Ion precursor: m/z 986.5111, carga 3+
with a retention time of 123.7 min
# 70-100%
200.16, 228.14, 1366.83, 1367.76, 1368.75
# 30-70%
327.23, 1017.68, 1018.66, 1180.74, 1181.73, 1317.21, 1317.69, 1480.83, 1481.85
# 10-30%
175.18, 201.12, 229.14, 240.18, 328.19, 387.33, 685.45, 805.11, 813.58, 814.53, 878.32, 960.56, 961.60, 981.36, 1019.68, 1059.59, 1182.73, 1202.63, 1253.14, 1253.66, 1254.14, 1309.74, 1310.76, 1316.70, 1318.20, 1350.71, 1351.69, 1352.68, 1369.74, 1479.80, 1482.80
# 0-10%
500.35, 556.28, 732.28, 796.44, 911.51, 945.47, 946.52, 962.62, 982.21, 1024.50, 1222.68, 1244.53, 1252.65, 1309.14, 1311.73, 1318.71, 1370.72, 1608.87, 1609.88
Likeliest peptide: NLVKTNC[Carbamidomethyl]DLYEKLGEYGFQNAILVR
How sure: 0.99
Modifications: carbamidomethylation on C7
Elemental formula: C132H209N35O40S
Calculated mass: 2956.5117 Da
Explained intensity: 36%
Bonds covered: 16 of 24
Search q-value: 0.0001
Neutral mass: 2956.511 Da
Fragment annotation:
228.14,b(2)+
200.16,a(2)+
1366.83,y(12)+
327.23,b(3)+
1017.68,y(9)+
1180.74,y(10)+
175.18,y(1)+
1479.80,y(13)+
387.33,y(3)+
1350.71,b(11)+
1309.74,y(11)+
685.45,y(6)+
813.58,y(7)+
1351.69,b(11)+ 13C
960.56,y(8)+
556.28,b(5)+
500.35,y(4)+
945.47,b(8)+

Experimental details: Taxon: Mus musculus. Peptides were produced with trypsin as the protease. The fragment scans are low resolution (about ±0.5 m/z).